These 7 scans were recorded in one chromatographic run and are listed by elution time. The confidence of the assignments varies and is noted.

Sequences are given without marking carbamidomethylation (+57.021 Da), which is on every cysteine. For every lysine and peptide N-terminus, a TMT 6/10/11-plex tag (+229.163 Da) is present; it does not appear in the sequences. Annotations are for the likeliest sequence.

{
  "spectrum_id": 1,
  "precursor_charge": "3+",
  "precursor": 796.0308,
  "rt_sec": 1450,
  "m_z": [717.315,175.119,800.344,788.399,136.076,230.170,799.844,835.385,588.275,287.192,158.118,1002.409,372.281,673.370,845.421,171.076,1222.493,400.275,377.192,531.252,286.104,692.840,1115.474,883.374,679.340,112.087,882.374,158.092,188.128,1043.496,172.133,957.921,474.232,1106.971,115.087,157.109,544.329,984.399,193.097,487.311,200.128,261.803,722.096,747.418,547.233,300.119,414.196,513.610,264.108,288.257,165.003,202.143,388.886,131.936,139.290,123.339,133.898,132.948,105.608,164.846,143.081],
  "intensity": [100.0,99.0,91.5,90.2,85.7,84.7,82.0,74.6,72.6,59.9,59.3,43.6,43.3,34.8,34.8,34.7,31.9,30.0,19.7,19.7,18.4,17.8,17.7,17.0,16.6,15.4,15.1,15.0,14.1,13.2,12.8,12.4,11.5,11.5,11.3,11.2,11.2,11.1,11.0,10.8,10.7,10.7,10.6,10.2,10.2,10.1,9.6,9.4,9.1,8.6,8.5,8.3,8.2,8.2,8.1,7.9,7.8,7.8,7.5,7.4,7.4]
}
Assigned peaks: 175.119 y_1 | 474.232 y_4 | 531.252 y_5 | 588.275 y_6 | 717.315 y_7 | 1002.409 y_10 | 1222.493 y_12 | 799.844 y_15^2+ | 287.192 b_1 | 400.275 b_2 | 487.311 b_3 | 544.329 b_4 | 673.370 b_5 | 788.399 b_6 | 845.421 b_7 | 692.840 b_11^2+ | 835.385 b_14^2+ | 157.109 y_1-18 | 158.092 y_1-17 | 984.399 y_10-18 | 372.281 a_2 | 143.081 int P(ox)G-28 | 171.076 int P(ox)G | 286.104 int P(ox)GD | 300.119 int P(ox)GE | 377.192 int GYR | 112.087 R-17 immonium | 136.076 Y immonium | 230.170 intact tag | 800.344 y_15^2+ isotope
Hits:
* GISGEDGYRGYP(ox)GDEGGP(ox)GER (prob. 70%)

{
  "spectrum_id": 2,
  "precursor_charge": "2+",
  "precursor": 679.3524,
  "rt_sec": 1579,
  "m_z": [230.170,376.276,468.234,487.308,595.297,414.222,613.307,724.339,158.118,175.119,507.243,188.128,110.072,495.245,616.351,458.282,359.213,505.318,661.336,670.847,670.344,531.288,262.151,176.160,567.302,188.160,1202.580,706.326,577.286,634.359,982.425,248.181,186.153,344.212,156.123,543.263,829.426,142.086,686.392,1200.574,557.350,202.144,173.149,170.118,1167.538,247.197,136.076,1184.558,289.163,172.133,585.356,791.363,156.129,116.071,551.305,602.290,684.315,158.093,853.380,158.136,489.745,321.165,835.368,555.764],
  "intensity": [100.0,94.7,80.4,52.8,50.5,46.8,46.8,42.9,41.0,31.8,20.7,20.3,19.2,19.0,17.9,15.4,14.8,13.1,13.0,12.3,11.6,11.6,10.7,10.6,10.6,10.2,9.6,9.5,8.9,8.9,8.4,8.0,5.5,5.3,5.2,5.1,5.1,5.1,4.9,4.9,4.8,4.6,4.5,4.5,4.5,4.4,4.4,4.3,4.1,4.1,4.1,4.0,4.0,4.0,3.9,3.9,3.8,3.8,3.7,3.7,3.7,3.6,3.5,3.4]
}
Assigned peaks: 376.276 y_1 | 505.318 y_2 | 634.359 y_3 | 359.213 b_1 | 458.282 b_2 | 557.350 b_3 | 724.339 b_4 | 853.380 b_5 | 982.425 b_6 | 487.308 y_2-18 | 616.351 y_3-18 | 706.326 b_4-18 | 835.368 b_5-18 | 670.344 p-18^2+ | 230.170 intact tag | 670.847 p-18^2+ isotope
Hits:
* EVVEEEK with a calcium ion in place of two protons (+37.947 Da) (unlocalised) (prob. 90%)

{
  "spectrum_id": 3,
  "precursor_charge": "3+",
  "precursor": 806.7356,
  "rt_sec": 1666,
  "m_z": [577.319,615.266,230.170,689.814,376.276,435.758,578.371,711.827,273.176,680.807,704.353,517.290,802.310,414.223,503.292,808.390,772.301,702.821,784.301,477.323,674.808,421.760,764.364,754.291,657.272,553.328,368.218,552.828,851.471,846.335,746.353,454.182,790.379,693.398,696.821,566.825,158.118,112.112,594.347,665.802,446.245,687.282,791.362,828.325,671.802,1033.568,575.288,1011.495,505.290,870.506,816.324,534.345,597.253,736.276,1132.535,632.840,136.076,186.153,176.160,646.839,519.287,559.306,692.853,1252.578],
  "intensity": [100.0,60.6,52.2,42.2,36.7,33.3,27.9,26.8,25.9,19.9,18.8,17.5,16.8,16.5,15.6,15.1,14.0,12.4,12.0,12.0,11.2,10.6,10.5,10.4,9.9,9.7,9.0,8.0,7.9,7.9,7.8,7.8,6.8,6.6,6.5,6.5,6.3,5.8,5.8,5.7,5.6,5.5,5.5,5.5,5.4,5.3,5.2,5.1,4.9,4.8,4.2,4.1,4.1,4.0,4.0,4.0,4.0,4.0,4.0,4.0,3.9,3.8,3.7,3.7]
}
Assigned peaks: 376.276 y_1 | 477.323 y_2 | 578.371 y_3 | 693.398 y_4 | 851.471 y_6 | 1011.495 y_7 | 870.506 b_4 | 435.758 b_4^2+ | 1033.568 b_5 | 517.290 b_5^2+ | 566.825 b_6^2+ | 646.839 b_7^2+ | 704.353 b_8^2+ | 136.076 Y immonium | 230.170 intact tag
Hits:
* D(-h2o)KGEYVCDCGTDTTK (prob. 75%)
* DKGE(-h2o)YVCDCGTDTTK (prob. 15%)

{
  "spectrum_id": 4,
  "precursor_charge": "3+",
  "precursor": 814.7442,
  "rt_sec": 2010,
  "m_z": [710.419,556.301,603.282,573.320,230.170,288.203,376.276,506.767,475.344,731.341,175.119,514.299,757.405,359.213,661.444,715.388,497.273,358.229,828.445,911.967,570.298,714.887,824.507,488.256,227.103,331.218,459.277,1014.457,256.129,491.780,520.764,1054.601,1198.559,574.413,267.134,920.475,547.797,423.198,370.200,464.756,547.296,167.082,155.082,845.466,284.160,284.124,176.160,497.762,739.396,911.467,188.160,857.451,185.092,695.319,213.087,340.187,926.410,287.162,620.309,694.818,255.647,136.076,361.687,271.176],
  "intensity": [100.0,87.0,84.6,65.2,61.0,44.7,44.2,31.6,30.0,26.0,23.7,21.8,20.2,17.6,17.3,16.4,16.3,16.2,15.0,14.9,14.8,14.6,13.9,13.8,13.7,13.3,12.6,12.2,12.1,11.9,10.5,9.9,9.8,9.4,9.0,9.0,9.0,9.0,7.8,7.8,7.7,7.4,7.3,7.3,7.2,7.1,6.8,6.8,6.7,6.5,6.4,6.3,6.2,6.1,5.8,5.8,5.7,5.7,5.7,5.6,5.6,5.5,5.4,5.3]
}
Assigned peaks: 376.276 y_1 | 475.344 y_2 | 574.413 y_3 | 661.444 y_4 | 824.507 y_5 | 1054.601 y_7 | 714.887 y_9^2+ | 920.475 y_13^2+ | 359.213 b_1 | 488.256 b_2 | 603.282 b_3 | 731.341 b_4 | 1014.457 b_7 | 694.818 b_9^2+ | 911.467 y_13-18^2+ | 911.967 y_13-17^2+ | 331.218 a_1 | 284.124 int PAD | 136.076 Y immonium | 230.170 intact tag | 695.319 b_9^2+ isotope | 715.388 y_9^2+ isotope
Hits:
* EEDQPADRW(diox)TEYSVVK (prob. 85%)
Mods: dioxidation on W9

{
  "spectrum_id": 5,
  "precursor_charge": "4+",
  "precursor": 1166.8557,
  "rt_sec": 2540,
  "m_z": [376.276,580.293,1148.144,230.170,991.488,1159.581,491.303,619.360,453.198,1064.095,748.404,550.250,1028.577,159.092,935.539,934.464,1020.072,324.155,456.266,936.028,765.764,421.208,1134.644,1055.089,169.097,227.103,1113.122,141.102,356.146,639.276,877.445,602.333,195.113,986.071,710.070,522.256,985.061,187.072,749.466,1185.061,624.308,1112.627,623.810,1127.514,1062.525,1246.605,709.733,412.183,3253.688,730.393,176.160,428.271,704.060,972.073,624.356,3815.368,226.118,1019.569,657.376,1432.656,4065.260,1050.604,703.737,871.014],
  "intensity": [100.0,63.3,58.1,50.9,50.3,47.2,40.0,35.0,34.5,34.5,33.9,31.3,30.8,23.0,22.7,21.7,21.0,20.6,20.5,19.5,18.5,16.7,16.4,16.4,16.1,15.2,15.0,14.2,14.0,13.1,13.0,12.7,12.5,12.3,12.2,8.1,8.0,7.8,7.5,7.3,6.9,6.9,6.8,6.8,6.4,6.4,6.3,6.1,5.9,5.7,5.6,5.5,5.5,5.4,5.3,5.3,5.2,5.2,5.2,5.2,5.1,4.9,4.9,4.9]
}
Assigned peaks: 376.276 y_1 | 491.303 y_2 | 619.360 y_3 | 748.404 y_4 | 877.445 y_5 | 934.464 y_6 | 991.488 y_7 | 1062.525 y_8 | 1159.581 y_9 | 580.293 y_9^2+ | 1246.605 y_10 | 623.810 y_10^2+ | 456.266 b_2 | 749.466 b_7^2+ | 871.014 b_9^2+ | 935.539 b_10^2+ | 985.061 b_11^2+ | 1028.577 b_12^2+ | 1064.095 b_13^2+ | 709.733 b_13^3+ | 1112.627 b_14^2+ | 1148.144 b_15^2+ | 765.764 b_15^3+ | 602.333 y_3-17 | 730.393 y_4-18 | 1127.514 y_19-17^2+ | 1019.569 b_12-18^2+ | 1020.072 b_12-17^2+ | 1055.089 b_13-18^2+ | 428.271 a_2 | 141.102 int AP-28 | 169.097 int AP | 187.072 int GE | 195.113 int PP | 226.118 int PAG | 227.103 int EP | 324.155 int PPE | 356.146 int PEE | 412.183 int PAGGE | 421.208 int PPPE | 453.198 int PPEE | 550.250 int PPPEE | 639.276 int PPEEW | 159.092 W immonium | 230.170 intact tag | 624.308 y_10^2+ isotope | 710.070 b_13^3+ isotope | 1113.122 b_14^2+ isotope
Hits:
* PEPTKKEENEVSAPAPPPEEWSLGESPAGGEEQDK via the M+2 peak (prob. 99%)
Mods: only the fixed ones

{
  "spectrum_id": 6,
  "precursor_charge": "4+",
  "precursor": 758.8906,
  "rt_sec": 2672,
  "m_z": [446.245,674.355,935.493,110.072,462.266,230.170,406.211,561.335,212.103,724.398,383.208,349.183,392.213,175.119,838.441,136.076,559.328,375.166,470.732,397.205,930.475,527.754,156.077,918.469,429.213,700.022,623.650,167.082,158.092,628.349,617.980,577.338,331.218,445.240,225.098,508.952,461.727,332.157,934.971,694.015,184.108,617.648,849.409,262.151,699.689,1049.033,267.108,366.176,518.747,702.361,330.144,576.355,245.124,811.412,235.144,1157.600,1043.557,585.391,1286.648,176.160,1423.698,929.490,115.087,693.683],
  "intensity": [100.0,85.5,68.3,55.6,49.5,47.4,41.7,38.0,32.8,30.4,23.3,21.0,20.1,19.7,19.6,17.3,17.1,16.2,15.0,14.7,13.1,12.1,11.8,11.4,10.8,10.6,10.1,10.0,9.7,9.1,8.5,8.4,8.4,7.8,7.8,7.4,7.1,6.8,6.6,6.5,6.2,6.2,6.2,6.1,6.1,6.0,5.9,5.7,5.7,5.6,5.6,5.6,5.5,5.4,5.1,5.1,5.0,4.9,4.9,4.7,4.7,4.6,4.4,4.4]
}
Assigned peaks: 175.119 y_1 | 262.151 y_2 | 349.183 y_3 | 462.266 y_4 | 561.335 y_5 | 724.398 y_6 | 838.441 y_7 | 935.493 y_8 | 331.218 b_1 | 446.245 b_2 | 559.328 b_3 | 674.355 b_4 | 811.412 b_5 | 406.211 b_5^2+ | 470.732 b_6^2+ | 527.754 b_7^2+ | 508.952 b_9^3+ | 934.971 b_13^2+ | 623.650 b_13^3+ | 1049.033 b_15^2+ | 699.689 b_15^3+ | 158.092 y_1-17 | 245.124 y_2-17 | 332.157 y_3-17 | 445.240 y_4-17 | 918.469 y_8-17 | 397.205 b_5-18^2+ | 461.727 b_6-18^2+ | 518.747 b_7-18^2+ | 184.108 int PN-28 | 212.103 int PN | 267.108 int HE | 366.176 int LN(deam)H | 375.166 int PNY | 585.391 int NLK | 110.072 H immonium | 136.076 Y immonium | 230.170 intact tag | 700.022 b_15^3+ isotope
Hits:
* TDLN(deam)HENLKGGDDLDPNYVLSSR via the M+1 peak (prob. 90%)
Mods: deamidation on N4

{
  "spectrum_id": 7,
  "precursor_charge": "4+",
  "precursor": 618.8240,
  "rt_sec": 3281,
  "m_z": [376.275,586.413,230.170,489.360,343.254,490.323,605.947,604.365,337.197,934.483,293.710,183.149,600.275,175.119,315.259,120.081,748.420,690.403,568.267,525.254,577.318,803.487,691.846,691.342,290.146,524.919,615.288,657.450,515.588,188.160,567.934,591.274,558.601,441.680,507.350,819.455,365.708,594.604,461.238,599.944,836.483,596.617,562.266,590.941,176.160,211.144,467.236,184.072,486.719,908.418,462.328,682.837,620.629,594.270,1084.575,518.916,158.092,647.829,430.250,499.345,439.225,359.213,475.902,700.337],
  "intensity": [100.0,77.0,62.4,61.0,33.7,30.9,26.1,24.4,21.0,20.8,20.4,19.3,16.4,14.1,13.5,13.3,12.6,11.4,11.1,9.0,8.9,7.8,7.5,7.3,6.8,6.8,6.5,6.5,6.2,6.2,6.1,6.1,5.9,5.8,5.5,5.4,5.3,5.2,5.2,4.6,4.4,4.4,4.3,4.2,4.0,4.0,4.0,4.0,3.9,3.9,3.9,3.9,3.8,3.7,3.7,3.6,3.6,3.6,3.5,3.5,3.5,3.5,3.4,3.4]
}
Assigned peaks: 376.275 y_1 | 489.360 y_2 | 586.413 y_3 | 293.710 y_3^2+ | 657.450 y_4 | 343.254 b_1 | 490.323 b_2 | 604.365 b_3 | 748.420 b_5 | 819.455 b_6 | 934.483 b_7 | 315.259 a_1 | 462.328 a_2 | 183.149 int PL-28 | 211.144 int PL | 120.081 F immonium | 230.170 intact tag
Hits:
* IFNSGADLSGITEENAPLK with a calcium ion in place of two protons (+37.947 Da); the site is not settled (prob. 90%)

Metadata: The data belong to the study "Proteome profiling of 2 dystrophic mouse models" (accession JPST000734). The analysed material came from Mus musculus. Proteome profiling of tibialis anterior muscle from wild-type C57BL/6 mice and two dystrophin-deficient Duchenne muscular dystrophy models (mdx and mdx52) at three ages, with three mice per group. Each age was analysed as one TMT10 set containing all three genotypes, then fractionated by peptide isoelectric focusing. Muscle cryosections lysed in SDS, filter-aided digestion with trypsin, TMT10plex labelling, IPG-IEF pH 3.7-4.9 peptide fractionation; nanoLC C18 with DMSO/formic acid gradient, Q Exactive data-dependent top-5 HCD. Sample details: strain: C57BL/6 background; material: tibialis anterior muscle; health: mixed: healthy and Duchenne muscular dystrophy models; time: 80 weeks of age; multiplexed genotypes: wild type, mdx, mdx52 (3 mice each); fraction: IEF fraction 26. Digest: trypsin. Acquired on Q Exactive with HCD.